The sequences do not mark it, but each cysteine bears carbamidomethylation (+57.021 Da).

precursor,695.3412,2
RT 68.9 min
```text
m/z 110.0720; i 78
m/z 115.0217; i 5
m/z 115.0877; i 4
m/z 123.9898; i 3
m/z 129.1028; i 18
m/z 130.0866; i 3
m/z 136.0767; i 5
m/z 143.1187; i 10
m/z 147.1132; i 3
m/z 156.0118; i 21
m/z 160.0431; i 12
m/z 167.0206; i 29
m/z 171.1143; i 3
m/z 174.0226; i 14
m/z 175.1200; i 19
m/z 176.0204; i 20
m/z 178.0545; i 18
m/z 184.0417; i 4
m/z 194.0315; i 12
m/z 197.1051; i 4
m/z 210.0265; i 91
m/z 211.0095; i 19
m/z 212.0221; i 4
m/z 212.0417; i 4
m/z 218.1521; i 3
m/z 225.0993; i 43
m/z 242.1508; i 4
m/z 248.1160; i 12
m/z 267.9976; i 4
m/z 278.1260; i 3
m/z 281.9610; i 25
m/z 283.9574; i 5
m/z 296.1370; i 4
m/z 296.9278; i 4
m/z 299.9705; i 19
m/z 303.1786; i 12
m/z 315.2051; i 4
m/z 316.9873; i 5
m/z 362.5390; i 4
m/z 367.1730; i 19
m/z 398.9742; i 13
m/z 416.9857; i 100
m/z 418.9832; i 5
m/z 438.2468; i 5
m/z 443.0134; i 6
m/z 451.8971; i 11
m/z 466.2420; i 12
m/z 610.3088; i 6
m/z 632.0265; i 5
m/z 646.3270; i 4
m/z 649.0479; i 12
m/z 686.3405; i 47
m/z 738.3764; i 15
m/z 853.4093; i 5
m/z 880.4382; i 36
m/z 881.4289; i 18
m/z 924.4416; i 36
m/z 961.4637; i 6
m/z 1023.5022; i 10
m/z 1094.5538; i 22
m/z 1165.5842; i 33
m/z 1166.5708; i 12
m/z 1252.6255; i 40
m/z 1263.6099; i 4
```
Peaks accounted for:
110.0720 → imm. H
686.3405 → precursor-H2O²⁺
225.0993 → b2
1252.6255 → y12
924.4416 → y8
1165.5842 → y11
1094.5538 → y10
367.1730 → b4
175.1200 → y1
738.3764 → y6
466.2420 → b5
1023.5022 → y9
136.0767 → imm. Y
438.2468 → a5
853.4093 → y7
296.1370 → b3
242.1508 → int AAV
197.1051 → a2
278.1260 → b3-H2O
Match: HSAAVADEYLSAR
Chance of being right: 99%
Elemental formula: C59H92N18O21
Mass error: -0.4 ppm
Bond coverage: 8 of 12
Measured neutral mass: 1388.668 Da
Order not shown by the fragments: E8-A12

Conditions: The protein sample was treated with trypsin for digestion. Acquisition was done on Q Exactive.